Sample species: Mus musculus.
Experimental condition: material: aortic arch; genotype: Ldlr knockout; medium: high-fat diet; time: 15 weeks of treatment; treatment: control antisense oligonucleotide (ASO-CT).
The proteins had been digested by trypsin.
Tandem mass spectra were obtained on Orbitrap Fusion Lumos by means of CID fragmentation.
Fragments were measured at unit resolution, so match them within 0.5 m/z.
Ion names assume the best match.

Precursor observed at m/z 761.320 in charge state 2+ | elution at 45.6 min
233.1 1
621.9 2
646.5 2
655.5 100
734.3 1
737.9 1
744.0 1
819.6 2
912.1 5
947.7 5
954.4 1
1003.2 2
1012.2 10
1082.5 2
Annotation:
* 655.5 = b6
Sequence: SMHIGEEDTC[+57.0215]QSK (confidence 60%)
Measured neutral mass: 1520.625 Da